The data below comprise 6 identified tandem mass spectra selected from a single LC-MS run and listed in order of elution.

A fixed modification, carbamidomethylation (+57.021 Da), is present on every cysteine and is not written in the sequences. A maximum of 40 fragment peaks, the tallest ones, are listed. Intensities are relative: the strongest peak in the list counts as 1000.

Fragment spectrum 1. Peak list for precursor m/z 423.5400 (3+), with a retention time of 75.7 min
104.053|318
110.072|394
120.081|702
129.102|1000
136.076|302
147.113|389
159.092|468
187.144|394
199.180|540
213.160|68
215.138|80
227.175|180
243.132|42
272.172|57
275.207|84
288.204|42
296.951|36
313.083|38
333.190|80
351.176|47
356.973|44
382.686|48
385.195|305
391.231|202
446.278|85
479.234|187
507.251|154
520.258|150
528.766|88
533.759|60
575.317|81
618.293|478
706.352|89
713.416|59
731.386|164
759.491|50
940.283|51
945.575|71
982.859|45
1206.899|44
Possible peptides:
* DPVNHMELWK (very strong, 99%)
Modified residues: none
Share of listed intensity explained: 48%
Source protein: RNA polymerase II transcription factor SIII p18 subunit (elb-1, G5ECR7)
Location: 40-49
Precursor neutral mass: 1267.598 Da
Labelled peaks:
immonium M: 104.053
immonium H: 110.072
y1-18: 129.102
y1: 147.113
immonium W: 159.092
y2: 333.190
VNH internal: 351.176
y9^3+: 385.195
y3: 446.278
y7^2+: 479.234
y8-17^2+: 520.258
y8^2+: 528.766
y4: 575.317
y5: 706.352

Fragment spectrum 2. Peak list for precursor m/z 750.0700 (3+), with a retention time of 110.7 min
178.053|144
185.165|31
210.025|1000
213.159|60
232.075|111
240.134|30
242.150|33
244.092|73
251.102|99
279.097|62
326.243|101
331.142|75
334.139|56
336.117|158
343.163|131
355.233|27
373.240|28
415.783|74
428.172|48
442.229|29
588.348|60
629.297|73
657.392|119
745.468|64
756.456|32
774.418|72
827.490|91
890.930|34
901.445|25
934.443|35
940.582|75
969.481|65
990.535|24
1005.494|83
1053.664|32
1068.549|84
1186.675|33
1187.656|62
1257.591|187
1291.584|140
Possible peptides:
* HKLPVIGIVGNDACWTQIAR (strong, 90%)
Modified residues: only the fixed ones
Share of listed intensity explained: 15%
Source protein: 2-hydroxyacyl-CoA lyase 2 (T26C12.1, O61856)
Location: 544-563
Precursor neutral mass: 2247.188 Da
Labelled peaks:
b7^2+: 373.240
y5: 588.348
b7: 745.468
y6: 774.418
y7: 934.443
b9-17: 940.582
y8: 1005.494
y11: 1291.584

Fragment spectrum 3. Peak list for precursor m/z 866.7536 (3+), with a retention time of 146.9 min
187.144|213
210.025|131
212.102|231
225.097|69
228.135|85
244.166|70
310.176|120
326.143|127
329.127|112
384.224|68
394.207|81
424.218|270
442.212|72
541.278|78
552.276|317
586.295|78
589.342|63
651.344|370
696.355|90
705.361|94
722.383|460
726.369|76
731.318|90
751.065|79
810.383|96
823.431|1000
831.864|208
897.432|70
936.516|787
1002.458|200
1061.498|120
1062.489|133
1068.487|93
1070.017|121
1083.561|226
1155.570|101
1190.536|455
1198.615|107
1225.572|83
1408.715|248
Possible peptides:
* GMTGIVMSHFEPNNFLTAVQNYK (strong, 90%)
Modified residues: none
Share of listed intensity explained: 74%
Source protein: 4-coumarate--CoA ligase (acs-14, Q19339)
Location: 260-282
Precursor neutral mass: 2597.239 Da
Labelled peaks:
PN internal: 212.102
SH internal: 225.097
VQ internal: 228.135
y2: 310.176
PNN internal: 326.143
b4-18: 329.127
y3: 424.218
b5-18: 442.212
b6-18: 541.278
y4: 552.276
PNNFL internal: 586.295
y5: 651.344
y12-17^2+: 696.355
y6-17: 705.361
y6: 722.383
y7: 823.431
b15^2+: 831.864
y8: 936.516
b10: 1061.498
y18^2+: 1070.017
b11: 1190.536
y12: 1408.715

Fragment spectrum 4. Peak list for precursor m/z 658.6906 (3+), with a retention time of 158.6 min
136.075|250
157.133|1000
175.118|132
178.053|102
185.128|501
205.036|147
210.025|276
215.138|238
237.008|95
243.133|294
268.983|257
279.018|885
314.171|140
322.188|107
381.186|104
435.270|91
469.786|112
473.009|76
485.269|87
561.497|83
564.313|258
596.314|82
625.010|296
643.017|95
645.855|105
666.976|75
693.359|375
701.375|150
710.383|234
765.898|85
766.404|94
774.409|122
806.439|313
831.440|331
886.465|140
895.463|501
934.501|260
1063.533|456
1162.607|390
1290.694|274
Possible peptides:
* AIEIEQKVEQLEEIFR (very strong, 99%)
Modified residues: none
Share of listed intensity explained: 64%
Source protein: Vitellogenin-4 (vit-4, P18947)
Location: 323-338
Precursor neutral mass: 1973.050 Da
Labelled peaks:
a2: 157.133
y1: 175.118
b2: 185.128
IE-28 internal: 215.138
IE internal: 243.133
b3: 314.171
y2: 322.188
y3: 435.270
EQKV internal: 485.269
y4: 564.313
y10^2+: 645.855
y5: 693.359
y11-17^2+: 701.375
y12-17^2+: 765.898
y12-17^2+ iso1: 766.404
y12^2+: 774.409
y6: 806.439
y14-18^2+: 886.465
y14^2+: 895.463
y7: 934.501
y8: 1063.533
y9: 1162.607
y10: 1290.694

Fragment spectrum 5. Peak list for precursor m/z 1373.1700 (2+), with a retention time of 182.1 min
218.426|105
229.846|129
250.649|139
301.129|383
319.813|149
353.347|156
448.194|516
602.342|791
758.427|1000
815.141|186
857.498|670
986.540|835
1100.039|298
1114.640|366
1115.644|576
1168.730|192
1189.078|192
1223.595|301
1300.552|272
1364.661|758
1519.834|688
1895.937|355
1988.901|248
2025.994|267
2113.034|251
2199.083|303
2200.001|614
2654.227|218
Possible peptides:
* WNFVSSENFDEYLKEVGVGWAIR (strong, 90%)
Modified residues: none
Share of listed intensity explained: 64%
Source protein: Fatty acid-binding protein homolog 9 (lbp-9, Q965W1)
Location: 26-48
Precursor neutral mass: 2744.325 Da
Labelled peaks:
b2: 301.129
b3: 448.194
y5: 602.342
y7: 758.427
y8: 857.498
y9: 986.540
y19^2+: 1100.039
y10: 1114.640
parent-17^2+: 1364.661
y13: 1519.834
y16: 1895.937
y19: 2199.083

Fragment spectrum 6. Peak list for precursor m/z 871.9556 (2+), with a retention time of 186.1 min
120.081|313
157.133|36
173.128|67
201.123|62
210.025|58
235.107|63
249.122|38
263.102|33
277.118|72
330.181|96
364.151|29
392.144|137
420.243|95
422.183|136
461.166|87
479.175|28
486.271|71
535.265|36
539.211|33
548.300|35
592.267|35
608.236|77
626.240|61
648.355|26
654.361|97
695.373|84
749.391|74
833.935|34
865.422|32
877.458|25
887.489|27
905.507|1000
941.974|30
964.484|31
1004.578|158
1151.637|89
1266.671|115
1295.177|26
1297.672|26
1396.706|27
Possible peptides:
* LSFEDFVPIFQSVSK (very strong, 99%)
Modified residues: none
Share of listed intensity explained: 75%
Source protein: Myosin-2 essential light chain (mlc-5, Q9XVI9)
Location: 56-70
Precursor neutral mass: 1741.897 Da
Labelled peaks:
immonium F: 120.081
a2: 173.128
b2: 201.123
SF internal: 235.107
FE-28 internal: 249.122
DF internal: 263.102
FE internal: 277.118
b3-18: 330.181
SFE internal: 364.151
FED internal: 392.144
y4: 420.243
SFED internal: 479.175
PIFQ internal: 486.271
FEDF internal: 539.211
y5: 548.300
b5: 592.267
y6: 695.373
y8-18: 887.489
y8: 905.507
y9: 1004.578
y10: 1151.637
y11: 1266.671

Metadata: Sample species: Caenorhabditis elegans. Sample conditions: material: whole worms; extract: tryptic digest of worm lysate. Digestion of the proteins employed trypsin. Spectrometer: Q Exactive.